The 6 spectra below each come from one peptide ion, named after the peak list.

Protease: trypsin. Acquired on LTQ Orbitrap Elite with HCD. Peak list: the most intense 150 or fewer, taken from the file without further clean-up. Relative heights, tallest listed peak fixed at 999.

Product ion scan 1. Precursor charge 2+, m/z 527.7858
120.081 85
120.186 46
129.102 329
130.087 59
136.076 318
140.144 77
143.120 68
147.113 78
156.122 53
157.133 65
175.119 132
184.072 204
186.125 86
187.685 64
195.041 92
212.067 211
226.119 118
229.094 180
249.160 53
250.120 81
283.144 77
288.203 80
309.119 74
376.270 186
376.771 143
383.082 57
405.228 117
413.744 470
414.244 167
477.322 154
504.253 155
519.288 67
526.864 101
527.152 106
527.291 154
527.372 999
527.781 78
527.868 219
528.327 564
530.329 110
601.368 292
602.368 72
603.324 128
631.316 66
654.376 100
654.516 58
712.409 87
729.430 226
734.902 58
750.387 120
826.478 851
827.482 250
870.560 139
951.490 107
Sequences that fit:
  NNPQAELIR, very strong
Formula: C44H75N15O15
Calculated mass: 1053.5567 Da
Backbone bonds with an ion: 6 of 8
Residues whose order the peaks leave open: E6-L7
Fragment annotation: 175.119 [y1] | 212.067 [b2-NH3] | 226.119 [int. PQ] | 229.094 [b2] | 288.203 [y2] | 309.119 [b3-NH3] | 405.228 [y7-NH3++] | 413.744 [y7++] | 414.244 [y7++ isotope] | 530.329 [y4] | 601.368 [y5] | 602.368 [y5 isotope] | 712.409 [y6-NH3] | 729.430 [y6] | 826.478 [y7] | 827.482 [y7 isotope]

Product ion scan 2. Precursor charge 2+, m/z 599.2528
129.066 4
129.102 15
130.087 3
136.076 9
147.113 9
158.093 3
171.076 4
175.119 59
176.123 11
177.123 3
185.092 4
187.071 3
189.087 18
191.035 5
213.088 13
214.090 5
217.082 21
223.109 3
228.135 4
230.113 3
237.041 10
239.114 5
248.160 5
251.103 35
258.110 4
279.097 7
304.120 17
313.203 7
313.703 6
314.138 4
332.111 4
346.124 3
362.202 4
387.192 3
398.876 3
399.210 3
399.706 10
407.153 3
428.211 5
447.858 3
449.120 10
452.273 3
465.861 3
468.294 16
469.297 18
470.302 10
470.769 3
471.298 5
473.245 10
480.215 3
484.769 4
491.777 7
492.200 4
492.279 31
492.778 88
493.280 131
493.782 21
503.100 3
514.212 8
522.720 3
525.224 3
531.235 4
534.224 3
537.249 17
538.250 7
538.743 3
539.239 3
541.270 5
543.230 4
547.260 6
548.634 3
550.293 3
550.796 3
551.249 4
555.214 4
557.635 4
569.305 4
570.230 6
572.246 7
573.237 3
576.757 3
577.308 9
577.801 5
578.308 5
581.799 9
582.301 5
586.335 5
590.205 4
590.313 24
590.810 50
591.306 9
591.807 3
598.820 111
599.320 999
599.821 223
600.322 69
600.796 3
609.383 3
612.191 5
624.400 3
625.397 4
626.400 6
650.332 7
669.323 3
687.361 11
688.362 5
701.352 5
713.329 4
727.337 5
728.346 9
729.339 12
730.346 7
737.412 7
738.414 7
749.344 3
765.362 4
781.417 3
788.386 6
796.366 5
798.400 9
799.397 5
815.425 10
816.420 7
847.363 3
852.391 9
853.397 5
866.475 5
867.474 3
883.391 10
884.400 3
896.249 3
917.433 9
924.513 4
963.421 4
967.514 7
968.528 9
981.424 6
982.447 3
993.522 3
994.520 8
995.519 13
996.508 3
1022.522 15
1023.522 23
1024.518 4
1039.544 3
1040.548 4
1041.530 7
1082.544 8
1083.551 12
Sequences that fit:
  SEESDLGGTM[+15.9949]R, strong
Formula: C45H76N14O22S
Calculated mass: 1196.4979 Da
Backbone bonds with an ion: 7 of 10
Residues whose order the peaks leave open: S1-E2, G8-M10
Fragment annotation: 158.093 [y1-NH3] | 175.119 [y1] | 176.123 [y1 isotope] | 189.087 [a2] | 217.082 [b2] | 346.124 [b3] | 473.245 [y5-CH4SO] | 480.215 [y4] | 537.249 [y5] | 538.250 [y5 isotope] | 586.335 [y6-CH4SO] | 650.332 [y6] | 765.362 [y7] | 788.386 [y8-CH4SO] | 852.391 [y8] | 853.397 [y8 isotope] | 917.433 [y9-CH4SO] | 963.421 [y9-H2O] | 981.424 [y9]

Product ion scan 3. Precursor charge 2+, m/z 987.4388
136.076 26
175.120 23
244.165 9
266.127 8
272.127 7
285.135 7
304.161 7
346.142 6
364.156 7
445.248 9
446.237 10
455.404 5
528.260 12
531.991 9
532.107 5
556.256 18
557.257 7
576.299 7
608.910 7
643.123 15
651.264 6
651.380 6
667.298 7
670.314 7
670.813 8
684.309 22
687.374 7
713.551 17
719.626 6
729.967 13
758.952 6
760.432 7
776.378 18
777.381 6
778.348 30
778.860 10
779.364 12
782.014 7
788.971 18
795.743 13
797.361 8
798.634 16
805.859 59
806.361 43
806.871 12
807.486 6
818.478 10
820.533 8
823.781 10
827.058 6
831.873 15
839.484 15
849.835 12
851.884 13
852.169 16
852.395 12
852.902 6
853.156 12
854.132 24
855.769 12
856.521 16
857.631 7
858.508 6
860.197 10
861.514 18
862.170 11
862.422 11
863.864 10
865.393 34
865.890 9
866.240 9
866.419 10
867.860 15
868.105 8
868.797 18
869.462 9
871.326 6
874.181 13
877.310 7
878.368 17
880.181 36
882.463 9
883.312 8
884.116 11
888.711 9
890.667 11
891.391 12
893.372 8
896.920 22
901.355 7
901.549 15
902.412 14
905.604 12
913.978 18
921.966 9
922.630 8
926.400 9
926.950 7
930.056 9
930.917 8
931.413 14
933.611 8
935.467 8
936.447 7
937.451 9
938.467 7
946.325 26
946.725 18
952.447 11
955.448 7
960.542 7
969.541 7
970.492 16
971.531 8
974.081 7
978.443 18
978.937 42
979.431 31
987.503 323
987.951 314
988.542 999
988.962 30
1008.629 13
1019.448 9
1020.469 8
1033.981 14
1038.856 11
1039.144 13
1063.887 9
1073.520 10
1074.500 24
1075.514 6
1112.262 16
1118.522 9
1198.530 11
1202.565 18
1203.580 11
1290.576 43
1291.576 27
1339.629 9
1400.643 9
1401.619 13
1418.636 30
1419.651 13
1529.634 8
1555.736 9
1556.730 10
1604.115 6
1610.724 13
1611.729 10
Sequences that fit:
  AAEFHQGDVQDAEC[+57.0215]LQR, very strong
Formula: C81H124N26O30S
Calculated mass: 1972.8697 Da
Backbone bonds with an ion: 10 of 16
Residues whose order the peaks leave open: A1-E3, G7-D8, A12-E13, C14-Q16
Fragment annotation: 175.120 [y1] | 272.127 [b3] | 528.260 [a5] | 556.256 [b5] | 557.257 [b5 isotope] | 576.299 [y4] | 684.309 [b6] | 776.378 [y6] | 777.381 [y6 isotope] | 778.348 [y13++] | 851.884 [y14++] | 891.391 [y7] | 978.443 [precursor-H2O++] | 978.937 [precursor-NH3++] | 979.431 [precursor-NH3++ isotope] | 1019.448 [y8] | 1118.522 [y9] | 1198.530 [b11] | 1290.576 [y11] | 1291.576 [y11 isotope] | 1400.643 [y12-H2O] | 1401.619 [y12-NH3] | 1418.636 [y12] | 1419.651 [y12 isotope]

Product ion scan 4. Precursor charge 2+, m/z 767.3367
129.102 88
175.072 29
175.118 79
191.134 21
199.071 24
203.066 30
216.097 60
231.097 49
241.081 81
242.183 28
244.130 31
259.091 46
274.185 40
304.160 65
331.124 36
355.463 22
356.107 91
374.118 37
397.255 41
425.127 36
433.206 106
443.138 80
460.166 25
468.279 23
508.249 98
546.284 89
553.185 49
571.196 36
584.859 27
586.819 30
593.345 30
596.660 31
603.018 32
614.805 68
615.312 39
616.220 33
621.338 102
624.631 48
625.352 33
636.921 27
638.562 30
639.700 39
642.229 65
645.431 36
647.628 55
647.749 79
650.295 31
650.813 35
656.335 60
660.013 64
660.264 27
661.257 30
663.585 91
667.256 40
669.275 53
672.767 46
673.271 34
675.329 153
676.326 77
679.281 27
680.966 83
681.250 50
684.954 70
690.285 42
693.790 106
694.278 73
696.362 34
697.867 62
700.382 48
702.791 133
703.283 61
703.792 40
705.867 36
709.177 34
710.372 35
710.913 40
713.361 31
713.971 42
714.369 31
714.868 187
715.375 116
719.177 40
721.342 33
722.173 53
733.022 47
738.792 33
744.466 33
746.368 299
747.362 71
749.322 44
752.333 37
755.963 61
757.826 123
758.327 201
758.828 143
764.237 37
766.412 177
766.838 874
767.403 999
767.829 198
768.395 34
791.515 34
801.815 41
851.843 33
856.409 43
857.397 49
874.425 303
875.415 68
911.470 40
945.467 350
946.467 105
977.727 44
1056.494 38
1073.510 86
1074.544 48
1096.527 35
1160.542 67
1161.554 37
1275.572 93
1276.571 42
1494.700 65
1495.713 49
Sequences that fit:
  EEDSQAQAEIEER, very strong
Formula: C60H96N18O29
Calculated mass: 1532.6591 Da
Backbone bonds with an ion: 11 of 12
Residues whose order the peaks leave open: none
Fragment annotation: 175.118 [y1] | 231.097 [a2] | 241.081 [b2-H2O] | 259.091 [b2] | 304.160 [y2] | 331.124 [int. DSQ] | 356.107 [b3-H2O] | 374.118 [b3] | 433.206 [y3] | 443.138 [b4-H2O] | 460.166 [int. EDSQ] | 546.284 [y4] | 571.196 [b5-H2O] | 642.229 [b6-H2O] | 675.329 [y5] | 746.368 [y6] | 758.327 [precursor-H2O++] | 758.828 [precursor-H2O++ isotope] | 856.409 [y7-H2O] | 857.397 [y7-NH3] | 874.425 [y7] | 945.467 [y8] | 946.467 [y8 isotope] | 1056.494 [y9-NH3] | 1073.510 [y9] | 1160.542 [y10] | 1161.554 [y10 isotope] | 1275.572 [y11] | 1276.571 [y11 isotope]

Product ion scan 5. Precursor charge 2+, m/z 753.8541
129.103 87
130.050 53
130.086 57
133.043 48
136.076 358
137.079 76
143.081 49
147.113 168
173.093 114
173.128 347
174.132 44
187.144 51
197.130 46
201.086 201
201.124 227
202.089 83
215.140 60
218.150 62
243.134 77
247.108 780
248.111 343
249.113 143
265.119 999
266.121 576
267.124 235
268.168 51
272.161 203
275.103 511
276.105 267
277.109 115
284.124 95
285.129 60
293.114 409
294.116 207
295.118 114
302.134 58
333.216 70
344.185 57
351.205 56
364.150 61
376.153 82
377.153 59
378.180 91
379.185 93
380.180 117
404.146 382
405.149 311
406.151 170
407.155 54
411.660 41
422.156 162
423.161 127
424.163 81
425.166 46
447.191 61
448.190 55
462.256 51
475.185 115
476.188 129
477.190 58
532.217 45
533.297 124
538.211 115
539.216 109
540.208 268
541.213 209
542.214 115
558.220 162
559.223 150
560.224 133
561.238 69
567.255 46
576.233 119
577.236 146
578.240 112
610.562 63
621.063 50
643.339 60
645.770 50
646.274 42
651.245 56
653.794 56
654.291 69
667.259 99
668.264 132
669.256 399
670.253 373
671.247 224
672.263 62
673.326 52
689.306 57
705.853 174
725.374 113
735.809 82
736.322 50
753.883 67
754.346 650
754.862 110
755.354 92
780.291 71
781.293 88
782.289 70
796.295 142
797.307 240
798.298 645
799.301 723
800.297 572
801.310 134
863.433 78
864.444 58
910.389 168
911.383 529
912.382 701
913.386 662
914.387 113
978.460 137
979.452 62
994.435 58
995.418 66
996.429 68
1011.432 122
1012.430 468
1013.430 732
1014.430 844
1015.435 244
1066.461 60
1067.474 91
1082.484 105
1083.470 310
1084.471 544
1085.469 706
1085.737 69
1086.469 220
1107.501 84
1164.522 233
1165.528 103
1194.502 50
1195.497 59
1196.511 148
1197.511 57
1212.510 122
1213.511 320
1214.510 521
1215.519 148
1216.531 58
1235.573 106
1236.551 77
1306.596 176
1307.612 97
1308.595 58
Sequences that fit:
  TVAAGEDC[+57.0215]AVAESVK, strong
Formula: C61H103N17O25S
Calculated mass: 1505.7032 Da
Backbone bonds with an ion: 10 of 14
Residues whose order the peaks leave open: T1-V2, C8-V10, S13-V14
Fragment annotation: 129.103 [y1-H2O] | 130.086 [y1-NH3] | 133.043 [imm. C(cam)] | 147.113 [y1] | 173.128 [a2] | 174.132 [a2 isotope] | 201.124 [b2] | 272.161 [b3] | 333.216 [y3] | 462.256 [y4] | 533.297 [y5] | 863.433 [y8] | 864.444 [y8 isotope] | 978.460 [y9] | 1107.501 [y10] | 1164.522 [y11] | 1165.528 [y11 isotope] | 1235.573 [y12] | 1306.596 [y13]

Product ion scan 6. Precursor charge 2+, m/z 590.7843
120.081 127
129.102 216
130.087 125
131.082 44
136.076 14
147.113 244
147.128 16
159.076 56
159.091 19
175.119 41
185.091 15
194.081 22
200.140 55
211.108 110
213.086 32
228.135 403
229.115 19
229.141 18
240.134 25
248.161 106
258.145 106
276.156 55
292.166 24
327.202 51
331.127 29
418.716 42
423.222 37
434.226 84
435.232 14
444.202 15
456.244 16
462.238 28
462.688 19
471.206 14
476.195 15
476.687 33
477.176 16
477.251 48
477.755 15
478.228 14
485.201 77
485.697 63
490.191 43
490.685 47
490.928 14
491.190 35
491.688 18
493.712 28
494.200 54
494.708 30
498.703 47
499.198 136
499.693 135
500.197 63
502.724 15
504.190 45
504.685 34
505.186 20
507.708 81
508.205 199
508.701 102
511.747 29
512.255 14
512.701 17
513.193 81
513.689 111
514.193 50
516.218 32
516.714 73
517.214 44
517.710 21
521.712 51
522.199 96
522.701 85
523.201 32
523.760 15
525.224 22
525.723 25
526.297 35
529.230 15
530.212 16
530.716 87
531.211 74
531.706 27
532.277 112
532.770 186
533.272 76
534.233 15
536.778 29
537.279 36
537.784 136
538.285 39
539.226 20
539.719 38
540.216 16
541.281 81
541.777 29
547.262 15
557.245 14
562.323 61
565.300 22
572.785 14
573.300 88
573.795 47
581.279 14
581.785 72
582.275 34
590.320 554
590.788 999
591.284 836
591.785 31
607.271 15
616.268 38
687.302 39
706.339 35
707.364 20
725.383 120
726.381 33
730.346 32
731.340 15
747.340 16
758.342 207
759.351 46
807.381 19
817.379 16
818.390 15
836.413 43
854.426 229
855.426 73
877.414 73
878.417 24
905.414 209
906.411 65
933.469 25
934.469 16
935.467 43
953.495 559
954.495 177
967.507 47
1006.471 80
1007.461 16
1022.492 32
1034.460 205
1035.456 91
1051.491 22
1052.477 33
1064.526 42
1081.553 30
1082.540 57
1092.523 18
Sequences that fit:
  SAADRDAAFEK, very strong
Formula: C49H77N15O19
Calculated mass: 1179.5520 Da
Backbone bonds with an ion: 8 of 10
Residues whose order the peaks leave open: A3-D4, R5-D6
Fragment annotation: 120.081 [imm. F] | 129.102 [y1-H2O] | 130.087 [y1-NH3] | 131.082 [a2] | 147.113 [y1] | 159.076 [b2] | 258.145 [y2-H2O] | 276.156 [y2] | 418.716 [y7++] | 423.222 [y3] | 444.202 [b9-H2O++] | 511.747 [y9++] | 547.262 [y10++] | 565.300 [y5] | 581.785 [precursor-H2O++] | 582.275 [precursor-NH3++] | 616.268 [b6] | 687.302 [b7] | 730.346 [a8] | 758.342 [b8] | 759.351 [b8 isotope] | 836.413 [y7] | 877.414 [a9] | 878.417 [a9 isotope] | 905.414 [b9] | 906.411 [b9 isotope] | 1022.492 [y9] | 1034.460 [b10] | 1035.456 [b10 isotope]